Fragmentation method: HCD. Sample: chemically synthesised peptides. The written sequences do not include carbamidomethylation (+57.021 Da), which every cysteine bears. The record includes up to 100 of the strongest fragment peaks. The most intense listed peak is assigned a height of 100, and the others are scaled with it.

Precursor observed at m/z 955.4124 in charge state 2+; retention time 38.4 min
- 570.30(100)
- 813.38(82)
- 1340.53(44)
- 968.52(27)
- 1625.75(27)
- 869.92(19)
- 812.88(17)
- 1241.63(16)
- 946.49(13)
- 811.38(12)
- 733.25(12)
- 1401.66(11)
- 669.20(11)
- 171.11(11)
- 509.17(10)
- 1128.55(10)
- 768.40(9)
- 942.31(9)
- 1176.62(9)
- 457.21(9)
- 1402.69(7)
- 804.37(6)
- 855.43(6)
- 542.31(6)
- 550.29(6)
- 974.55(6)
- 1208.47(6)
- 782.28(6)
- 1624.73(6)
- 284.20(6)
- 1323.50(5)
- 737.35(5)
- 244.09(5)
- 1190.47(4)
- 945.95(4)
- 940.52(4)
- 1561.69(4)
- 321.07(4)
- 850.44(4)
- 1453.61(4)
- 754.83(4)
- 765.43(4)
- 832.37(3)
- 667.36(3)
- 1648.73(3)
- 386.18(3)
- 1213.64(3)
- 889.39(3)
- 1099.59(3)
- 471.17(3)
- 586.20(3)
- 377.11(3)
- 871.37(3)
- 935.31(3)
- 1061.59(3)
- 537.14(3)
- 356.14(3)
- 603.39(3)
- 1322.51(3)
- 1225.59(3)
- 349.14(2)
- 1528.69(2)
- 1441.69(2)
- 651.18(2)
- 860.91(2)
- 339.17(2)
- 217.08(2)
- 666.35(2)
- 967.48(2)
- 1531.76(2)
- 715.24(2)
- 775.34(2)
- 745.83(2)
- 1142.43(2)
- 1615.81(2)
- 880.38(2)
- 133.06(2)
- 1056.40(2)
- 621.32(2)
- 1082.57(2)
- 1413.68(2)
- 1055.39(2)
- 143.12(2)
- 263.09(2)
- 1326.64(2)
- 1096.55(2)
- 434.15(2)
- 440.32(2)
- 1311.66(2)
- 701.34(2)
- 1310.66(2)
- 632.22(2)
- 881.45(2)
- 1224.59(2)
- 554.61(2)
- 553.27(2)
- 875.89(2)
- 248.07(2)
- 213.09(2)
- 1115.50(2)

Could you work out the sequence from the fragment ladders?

The precursor at m/z 955.4124 with charge 2+ has a neutral mass of 1908.810 Da.

y-ion series, C-terminus onward, starting at 19.018 (water plus a proton):
y1 133.06: +114.04 = N
y3 349.14: +216.08 = a gap that could be D + T, or E + S
y4 509.17: +160.03 = C(+57.02)
y5 669.20: +160.03 = C(+57.02)
y6 782.28: +113.08 = L/I
y7 942.31: +160.03 = C(+57.02)
y8 1055.39: +113.08 = L/I
y9 1142.43: +87.04 = S
y11 1340.53: +198.10 = a gap that could be P + T
y12 1453.61: +113.08 = L/I
Remainder from the last y ion to MH+: 456.21 = a stretch that the mass alone does not identify

b ions: N-terminus first, starting mass one proton (1.007):
b? 386.18: +385.17 = a stretch that the mass alone does not identify
b? 457.21: +71.03 = A
b? 570.30: +113.09 = L/I
b? 768.40: +198.10 = a gap that could be P + T
b? 855.43: +87.03 = S
b? 968.52: +113.09 = L/I
b? 1128.55: +160.03 = C(+57.02)
b? 1241.63: +113.08 = L/I
b? 1401.66: +160.03 = C(+57.02)
b? 1561.69: +160.03 = C(+57.02)
b? 1648.73: +87.04 = S
MH+ - H2O - last b ion: 243.08 = a gap that could be D + Q, or E + N

b 1648.73 plus y 133.06 differs from the neutral mass plus two protons by 129.03 = E

These singly charged ions give only part of the sequence: [385.17]AL[198.10]SLCLCCSEN. Each L may be isoleucine.

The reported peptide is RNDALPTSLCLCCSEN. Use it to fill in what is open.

The gap of 385.17 is RND, calculated 385.171.
The gap of 198.10 is PT, calculated 198.100.
Calculated mass 1908.813 Da; observed 1908.810 Da.

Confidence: 0.99
What each peak is: 133.06 y(1), 217.08 int SE, 244.09 y(2)-H2O, 248.07 int CS, 321.07 int CC, 349.14 y(3), 377.11 int CSE, 386.18 b(3), 434.15 int CLC, 457.21 b(4), 509.17 y(4), 537.14 int CCSE, 542.31 a(5), 553.27 b(5)-NH3, 570.30 b(5), 621.32 b(11)^2, 651.18 y(5)-H2O, 669.20 y(5), 701.34 b(12)^2, 768.40 b(7), 782.28 y(6), 855.43 b(8), 880.38 b(15)-H2O^2, 889.39 b(15)^2, 940.52 a(9), 942.31 y(7), 968.52 b(9), 1055.39 y(8), 1056.40 y(8)+i, 1128.55 b(10), 1142.43 y(9), 1213.64 a(11), 1241.63 b(11), 1322.51 y(11)-H2O, 1323.50 y(11)-NH3, 1340.53 y(11), 1401.66 b(12), 1453.61 y(12), 1561.69 b(13), 1648.73 b(14)
Probable second peptide in the scan: AVIPDSTEQSDVRFSSAV, charge 2, m/z 954.47; its peaks: 171.11 b(2), 284.20 b(3), 666.35 y(6), 765.43 y(7), 967.48 y(9), 1224.59 y(11), 1624.73 y(15)